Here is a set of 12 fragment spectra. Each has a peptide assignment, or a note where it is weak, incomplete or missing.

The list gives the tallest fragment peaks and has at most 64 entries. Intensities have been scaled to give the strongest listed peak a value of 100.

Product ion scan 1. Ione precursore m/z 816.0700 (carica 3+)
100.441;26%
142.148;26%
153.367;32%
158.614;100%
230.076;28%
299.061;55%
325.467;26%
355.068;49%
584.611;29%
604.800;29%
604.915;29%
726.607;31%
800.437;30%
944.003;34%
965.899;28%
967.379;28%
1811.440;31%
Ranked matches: {"NDDNTWTVTVADLKNGTAQNIR": 0.60, "something else": 0.40}
Explained peaks: [(944.003, "y17++"), (800.437, "y15++"), (230.076, "b2")]

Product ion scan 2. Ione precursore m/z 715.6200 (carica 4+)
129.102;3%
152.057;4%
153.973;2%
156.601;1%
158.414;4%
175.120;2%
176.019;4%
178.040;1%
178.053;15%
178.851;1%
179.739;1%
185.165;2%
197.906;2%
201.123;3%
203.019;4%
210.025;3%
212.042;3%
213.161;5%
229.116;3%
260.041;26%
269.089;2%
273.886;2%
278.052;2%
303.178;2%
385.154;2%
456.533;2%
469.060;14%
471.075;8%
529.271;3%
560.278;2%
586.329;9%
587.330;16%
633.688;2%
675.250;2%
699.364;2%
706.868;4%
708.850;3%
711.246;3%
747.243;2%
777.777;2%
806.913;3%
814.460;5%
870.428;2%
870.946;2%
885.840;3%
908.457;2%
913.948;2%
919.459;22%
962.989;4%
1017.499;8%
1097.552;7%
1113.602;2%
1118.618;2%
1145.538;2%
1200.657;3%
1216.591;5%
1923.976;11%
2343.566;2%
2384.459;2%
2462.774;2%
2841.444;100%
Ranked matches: {"QPGVRAPTEPSAGGEVKTPEQLTPEQR": 0.60, "something else": 0.40}
Explained peaks: [(919.459, "b9-NH3"), (1923.976, "y18"), (1097.552, "y9"), (529.271, "y4"), (708.850, "b15-H2O++"), (913.948, "y17++"), (175.120, "y1"), (303.178, "y2")]

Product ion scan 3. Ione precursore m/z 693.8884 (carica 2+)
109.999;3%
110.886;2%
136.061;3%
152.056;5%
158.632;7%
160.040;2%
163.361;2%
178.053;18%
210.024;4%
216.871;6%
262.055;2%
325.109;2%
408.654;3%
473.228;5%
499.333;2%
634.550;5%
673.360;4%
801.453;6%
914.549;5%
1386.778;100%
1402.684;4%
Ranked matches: {"ASSNLIKQLQER": 0.90}
Explained peaks: [(1386.778, "precursor"), (801.453, "y6"), (473.228, "b5"), (914.549, "y7"), (673.360, "y5")]

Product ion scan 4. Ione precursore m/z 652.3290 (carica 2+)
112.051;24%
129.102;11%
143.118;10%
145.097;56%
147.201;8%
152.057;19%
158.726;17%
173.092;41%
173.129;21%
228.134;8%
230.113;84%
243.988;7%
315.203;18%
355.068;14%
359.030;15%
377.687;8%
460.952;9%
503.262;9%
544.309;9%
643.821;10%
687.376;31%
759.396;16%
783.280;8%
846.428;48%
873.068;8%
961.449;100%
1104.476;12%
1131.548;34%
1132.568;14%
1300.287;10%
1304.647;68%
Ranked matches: {"TAGLDSSQGPTAAK": 0.90}
Explained peaks: [(961.449, "y10"), (230.113, "b3"), (145.097, "a2"), (846.428, "y9"), (173.092, "b2"), (1131.548, "y12"), (759.396, "y8"), (129.102, "y1-H2O"), (643.821, "precursor-NH3++"), (544.309, "y6")]

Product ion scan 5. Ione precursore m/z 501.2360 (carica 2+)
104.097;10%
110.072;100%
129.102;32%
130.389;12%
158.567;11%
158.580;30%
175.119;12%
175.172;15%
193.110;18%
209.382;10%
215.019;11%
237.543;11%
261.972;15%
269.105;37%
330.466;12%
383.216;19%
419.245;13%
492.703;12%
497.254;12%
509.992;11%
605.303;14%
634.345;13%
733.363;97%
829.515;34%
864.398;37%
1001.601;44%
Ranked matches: {"HMQGELMR": 0.99}
Explained peaks: [(110.072, "H immonium"), (733.363, "y6"), (269.105, "b2"), (864.398, "y7"), (605.303, "y5"), (419.245, "y3"), (175.119, "y1")]

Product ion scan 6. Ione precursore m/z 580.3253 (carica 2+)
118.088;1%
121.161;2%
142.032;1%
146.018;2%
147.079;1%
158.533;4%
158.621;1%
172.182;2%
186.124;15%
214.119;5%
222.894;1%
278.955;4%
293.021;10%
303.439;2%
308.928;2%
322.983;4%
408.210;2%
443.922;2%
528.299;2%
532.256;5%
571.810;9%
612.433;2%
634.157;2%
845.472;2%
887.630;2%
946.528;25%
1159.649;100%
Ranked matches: {"NVTDKDKALR": 0.60, "something else": 0.40}
Explained peaks: [(1159.649, "precursor"), (946.528, "y8"), (186.124, "a2"), (571.810, "precursor-NH3++"), (214.119, "b2"), (845.472, "y7")]

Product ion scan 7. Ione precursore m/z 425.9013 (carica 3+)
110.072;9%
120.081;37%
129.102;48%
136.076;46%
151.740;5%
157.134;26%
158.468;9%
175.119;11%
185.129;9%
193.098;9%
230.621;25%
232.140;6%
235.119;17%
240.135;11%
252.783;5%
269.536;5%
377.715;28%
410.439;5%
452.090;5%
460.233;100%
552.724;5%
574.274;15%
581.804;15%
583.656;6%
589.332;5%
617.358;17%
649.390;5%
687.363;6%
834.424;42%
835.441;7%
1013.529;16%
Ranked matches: {"LAEKFINPMGR": 0.99}
Explained peaks: [(460.233, "y4"), (834.424, "y7"), (120.081, "F immonium"), (157.134, "a2"), (230.621, "y4++"), (574.274, "y5"), (581.804, "y10++"), (175.119, "y1"), (185.129, "b2"), (687.363, "y6"), (232.140, "y2"), (589.332, "b5")]

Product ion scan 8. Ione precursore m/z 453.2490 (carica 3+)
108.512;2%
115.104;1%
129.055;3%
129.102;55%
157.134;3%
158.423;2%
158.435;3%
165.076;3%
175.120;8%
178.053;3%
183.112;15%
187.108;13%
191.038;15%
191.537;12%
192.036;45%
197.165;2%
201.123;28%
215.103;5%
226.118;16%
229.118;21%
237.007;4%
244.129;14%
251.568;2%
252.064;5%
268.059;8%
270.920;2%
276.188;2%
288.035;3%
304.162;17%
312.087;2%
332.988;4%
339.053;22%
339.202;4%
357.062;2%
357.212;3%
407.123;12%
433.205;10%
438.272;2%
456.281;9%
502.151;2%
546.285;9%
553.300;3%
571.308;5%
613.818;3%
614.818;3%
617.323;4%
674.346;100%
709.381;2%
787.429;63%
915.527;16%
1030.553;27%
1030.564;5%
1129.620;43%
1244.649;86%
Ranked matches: {"LDVDKLGALEER": 0.99}
Explained peaks: [(674.346, "y6"), (1244.649, "y11"), (787.429, "y7"), (1129.620, "y10"), (201.123, "a2"), (1030.553, "y9"), (229.118, "b2"), (304.162, "y2"), (915.527, "y8"), (244.129, "int(DK)"), (187.108, "int(DV-CO)"), (433.205, "y3"), (456.281, "int(VDKL)"), (546.285, "y4"), (175.120, "y1"), (571.308, "b5"), (215.103, "int(DV)"), (617.323, "y5"), (553.300, "b5-H2O"), (613.818, "y11-H2O++"), (357.212, "int(DKL)")]

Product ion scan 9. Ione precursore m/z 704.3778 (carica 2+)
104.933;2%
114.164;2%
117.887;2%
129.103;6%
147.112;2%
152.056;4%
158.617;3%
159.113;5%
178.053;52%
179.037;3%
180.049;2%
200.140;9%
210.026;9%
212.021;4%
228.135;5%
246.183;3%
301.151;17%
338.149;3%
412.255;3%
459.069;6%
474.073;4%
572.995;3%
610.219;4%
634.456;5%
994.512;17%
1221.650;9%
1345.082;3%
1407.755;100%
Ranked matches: {"SVNIFDKTGAEVK": 0.90}
Explained peaks: [(1407.755, "precursor"), (994.512, "y9"), (301.151, "b3"), (1221.650, "y11"), (129.103, "y1-H2O"), (159.113, "a2"), (246.183, "y2"), (147.112, "y1")]

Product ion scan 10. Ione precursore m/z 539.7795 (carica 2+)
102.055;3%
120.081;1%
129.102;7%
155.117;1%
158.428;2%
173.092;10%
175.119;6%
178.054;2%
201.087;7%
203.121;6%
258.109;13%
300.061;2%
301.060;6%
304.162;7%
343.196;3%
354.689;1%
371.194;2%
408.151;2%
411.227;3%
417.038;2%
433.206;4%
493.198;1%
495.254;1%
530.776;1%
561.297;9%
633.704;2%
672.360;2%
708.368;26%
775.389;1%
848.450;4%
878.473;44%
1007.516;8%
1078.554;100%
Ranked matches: {"AEGLFKEER": 0.99}
Explained peaks: [(1078.554, "precursor"), (878.473, "y7"), (708.368, "y5"), (258.109, "b3"), (173.092, "a2"), (561.297, "y4"), (1007.516, "y8"), (304.162, "y2"), (201.087, "b2"), (175.119, "y1"), (433.206, "y3"), (343.196, "a4"), (411.227, "y6++"), (102.055, "E immonium"), (371.194, "b4"), (530.776, "precursor-H2O++"), (354.689, "y5++"), (495.254, "y8-H2O++"), (120.081, "F immonium")]

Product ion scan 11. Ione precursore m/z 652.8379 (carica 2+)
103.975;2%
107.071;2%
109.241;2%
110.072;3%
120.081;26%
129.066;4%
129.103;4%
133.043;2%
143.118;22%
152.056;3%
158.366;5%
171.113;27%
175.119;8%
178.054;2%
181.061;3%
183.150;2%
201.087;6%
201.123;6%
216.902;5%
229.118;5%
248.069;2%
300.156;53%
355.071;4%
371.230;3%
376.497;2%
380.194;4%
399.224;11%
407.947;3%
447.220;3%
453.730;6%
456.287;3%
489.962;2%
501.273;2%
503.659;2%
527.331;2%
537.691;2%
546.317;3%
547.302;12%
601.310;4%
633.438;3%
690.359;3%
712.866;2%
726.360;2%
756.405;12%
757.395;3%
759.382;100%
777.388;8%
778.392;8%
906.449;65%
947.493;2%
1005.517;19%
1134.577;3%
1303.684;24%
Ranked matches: {"VAEVFPDMIQR": 0.99}
Explained peaks: [(759.382, "y6"), (906.449, "y7"), (300.156, "b3"), (171.113, "b2"), (120.081, "F immonium"), (143.118, "a2"), (1005.517, "y8"), (547.302, "y4"), (399.224, "b4"), (175.119, "y1"), (201.123, "int(EV-CO)"), (201.087, "int(AE)"), (453.730, "y7++"), (229.118, "int(EV)"), (380.194, "y6++"), (371.230, "a4"), (1134.577, "y9"), (447.220, "int(AEVF)")]

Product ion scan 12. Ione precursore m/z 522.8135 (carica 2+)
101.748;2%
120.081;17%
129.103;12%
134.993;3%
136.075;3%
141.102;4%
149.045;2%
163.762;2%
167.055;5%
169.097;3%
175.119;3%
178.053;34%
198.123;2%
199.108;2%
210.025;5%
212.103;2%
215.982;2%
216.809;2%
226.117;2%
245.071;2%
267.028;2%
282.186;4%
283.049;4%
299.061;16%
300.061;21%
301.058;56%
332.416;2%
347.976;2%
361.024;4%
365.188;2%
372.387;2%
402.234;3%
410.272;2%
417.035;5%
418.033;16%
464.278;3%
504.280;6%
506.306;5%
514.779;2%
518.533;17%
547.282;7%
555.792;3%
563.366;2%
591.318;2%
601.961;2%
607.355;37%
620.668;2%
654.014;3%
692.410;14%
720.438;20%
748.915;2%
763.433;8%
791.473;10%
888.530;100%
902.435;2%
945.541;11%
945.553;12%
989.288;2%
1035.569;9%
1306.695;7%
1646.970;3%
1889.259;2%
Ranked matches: {"VGPALTFALR": 0.99}
Explained peaks: [(888.530, "y8"), (607.355, "y5"), (720.438, "y6"), (120.081, "F immonium"), (129.103, "a2"), (945.553, "y9"), (791.473, "y7"), (506.306, "y4"), (141.102, "int(PA-CO)"), (169.097, "int(PA)"), (464.278, "y9-H2O++"), (175.119, "y1"), (226.117, "int(GPA)")]

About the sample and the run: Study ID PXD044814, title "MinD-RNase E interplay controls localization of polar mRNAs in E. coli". Sample species: Escherichia coli. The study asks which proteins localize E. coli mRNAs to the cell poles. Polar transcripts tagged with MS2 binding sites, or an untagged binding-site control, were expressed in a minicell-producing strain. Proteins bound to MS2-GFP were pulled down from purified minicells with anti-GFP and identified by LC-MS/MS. Peptides were produced with trypsin as the protease. Instrument used: Q Exactive Plus. Note that fragments of known charge are reported as if singly charged.